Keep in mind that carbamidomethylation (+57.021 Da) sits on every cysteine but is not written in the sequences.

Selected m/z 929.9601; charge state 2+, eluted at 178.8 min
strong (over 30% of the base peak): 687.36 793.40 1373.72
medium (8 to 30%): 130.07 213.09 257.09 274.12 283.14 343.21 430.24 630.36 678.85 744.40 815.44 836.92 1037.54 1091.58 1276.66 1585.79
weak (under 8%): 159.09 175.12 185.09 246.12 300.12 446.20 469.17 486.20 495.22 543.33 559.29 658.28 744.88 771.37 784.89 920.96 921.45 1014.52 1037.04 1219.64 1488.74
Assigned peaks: 159.09 -> Imm-W; 175.12 -> y1; 185.09 -> internal SP; 213.09 -> internal PD; 246.12 -> a2; 274.12 -> b2; 283.14 -> internal PGQ; 300.12 -> internal SPD; 343.21 -> y3; 430.24 -> y4; 446.20 -> internal PGQY; 486.20 -> b4; 495.22 -> internal PDPGQ; 543.33 -> y5; 559.29 -> internal PGQYI; 630.36 -> y6; 658.28 -> internal PDPGQY; 678.85 -> y13-NH3^2+; 687.36 -> y13^2+; 744.40 -> y7; 744.88 -> y14^2+; 784.89 -> y15-NH3^2+; 793.40 -> y15^2+; 815.44 -> y8; 836.92 -> y16^2+; 920.96 -> precursor-H2O^2+; 921.45 -> precursor-NH3^2+; 1091.58 -> y10; 1219.64 -> y11; 1276.66 -> y12; 1373.72 -> y13; 1488.74 -> y14; 1585.79 -> y15
Proposed peptide: WSPDPGQYIANSLSPAR
Posterior probability: 99%
Mods: none
Elemental formula: C83H123N23O26
Precursor error: +2.5 ppm
Bond coverage: 14 of 16
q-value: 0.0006
Precursor neutral mass: 1857.906 Da

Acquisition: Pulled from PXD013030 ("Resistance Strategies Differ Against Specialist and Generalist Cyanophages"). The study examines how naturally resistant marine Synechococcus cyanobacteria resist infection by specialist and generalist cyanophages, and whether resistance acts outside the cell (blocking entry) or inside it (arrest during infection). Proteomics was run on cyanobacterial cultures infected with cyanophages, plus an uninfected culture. Sample details: organism: Synechococcus; treatment: cyanophage infection. Digestion was done with trypsin. Fragmentation by HCD; spectra measured on Q Exactive.